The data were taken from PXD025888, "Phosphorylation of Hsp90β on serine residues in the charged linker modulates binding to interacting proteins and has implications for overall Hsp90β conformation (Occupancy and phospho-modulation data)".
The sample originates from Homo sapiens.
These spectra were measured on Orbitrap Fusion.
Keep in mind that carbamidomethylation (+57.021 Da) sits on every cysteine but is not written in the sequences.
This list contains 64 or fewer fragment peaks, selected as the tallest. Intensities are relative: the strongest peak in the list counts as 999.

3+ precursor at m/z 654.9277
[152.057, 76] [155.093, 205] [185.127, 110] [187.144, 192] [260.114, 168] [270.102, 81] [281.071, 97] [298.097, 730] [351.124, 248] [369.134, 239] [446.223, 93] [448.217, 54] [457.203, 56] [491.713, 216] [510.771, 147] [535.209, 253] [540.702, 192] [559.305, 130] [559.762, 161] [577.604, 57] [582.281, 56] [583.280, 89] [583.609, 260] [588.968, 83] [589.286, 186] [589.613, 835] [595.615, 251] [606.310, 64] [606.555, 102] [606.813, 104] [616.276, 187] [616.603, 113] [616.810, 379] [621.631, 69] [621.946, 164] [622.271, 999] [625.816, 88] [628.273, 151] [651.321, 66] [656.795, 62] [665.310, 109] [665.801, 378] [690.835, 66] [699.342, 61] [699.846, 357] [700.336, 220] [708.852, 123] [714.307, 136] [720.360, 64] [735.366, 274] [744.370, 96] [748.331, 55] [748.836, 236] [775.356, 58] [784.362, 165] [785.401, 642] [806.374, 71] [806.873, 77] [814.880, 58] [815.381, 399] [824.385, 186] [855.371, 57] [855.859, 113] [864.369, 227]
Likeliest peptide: HCAPS[Phospho]PDR[Label:13C(6)15N(4)]S[Phospho]PELSSSR[Label:13C(6)15N(4)] [0.99]
Elemental formula: C59[13C]12H117N17[15N]8O33P2S
Precursor mass error: +0.3 ppm
From protein: RNA-binding protein 15 (RBM15, Q96T37)
Species: Homo sapiens
Interpreted peaks:
ion	m/z
y1	185.127
a2	270.102
b2	298.097
b3-H2O	351.124
b3	369.134
y4	446.223
b8-H3PO4++	457.203
y9-H3PO4++	510.771
b5-H3PO4	535.209
b9-H3PO4++	540.702
y5	559.305
y9++	559.762
y11-H3PO4++	616.810
prec-H3PO4+++	622.271
y11-H2O++	656.795
y11++	665.801
y13-H3PO4++	748.836
y14-H3PO4++	784.362
y7	785.401
y15-H3PO4++	864.369